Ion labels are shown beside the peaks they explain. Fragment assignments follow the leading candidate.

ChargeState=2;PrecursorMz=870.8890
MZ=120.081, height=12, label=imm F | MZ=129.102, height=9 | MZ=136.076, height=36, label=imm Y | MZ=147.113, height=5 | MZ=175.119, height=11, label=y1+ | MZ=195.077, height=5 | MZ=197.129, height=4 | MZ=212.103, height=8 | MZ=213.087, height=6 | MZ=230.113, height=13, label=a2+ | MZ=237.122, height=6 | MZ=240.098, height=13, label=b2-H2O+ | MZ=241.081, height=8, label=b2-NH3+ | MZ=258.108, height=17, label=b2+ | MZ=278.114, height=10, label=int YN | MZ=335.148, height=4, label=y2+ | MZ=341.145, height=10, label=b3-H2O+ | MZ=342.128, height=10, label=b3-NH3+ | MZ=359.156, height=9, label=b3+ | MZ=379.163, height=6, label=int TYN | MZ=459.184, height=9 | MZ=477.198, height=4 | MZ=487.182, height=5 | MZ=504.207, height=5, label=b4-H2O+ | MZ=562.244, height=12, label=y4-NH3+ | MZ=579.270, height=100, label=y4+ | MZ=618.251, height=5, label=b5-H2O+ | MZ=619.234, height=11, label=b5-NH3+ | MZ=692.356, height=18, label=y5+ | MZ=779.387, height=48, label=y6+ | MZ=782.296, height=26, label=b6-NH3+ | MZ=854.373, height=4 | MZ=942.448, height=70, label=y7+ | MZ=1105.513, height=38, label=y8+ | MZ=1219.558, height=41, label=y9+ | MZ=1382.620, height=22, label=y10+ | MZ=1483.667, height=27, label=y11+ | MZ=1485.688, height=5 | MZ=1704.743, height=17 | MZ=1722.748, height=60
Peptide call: QETYNYYSLPFC(cam)R
Confidence: 0.99
Formula: C79H109N19O24S; Bonds covered: 10 of 12; Source protein: Transmembrane 9 superfamily member (NEMVEDRAFT_v1g188125, A7SCC5); Residues: 49-61; Taxon: Nematostella vectensis

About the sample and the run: The sample comes from Nematostella vectensis. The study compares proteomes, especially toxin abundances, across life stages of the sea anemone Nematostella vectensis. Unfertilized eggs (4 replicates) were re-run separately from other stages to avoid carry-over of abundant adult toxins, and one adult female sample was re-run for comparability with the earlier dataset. The peptides come from proteins digested with trypsin. What were the spectra measured on? Q Exactive. Multiply charged fragments may be listed at their singly charged m/z, since the data were charge-deconvoluted.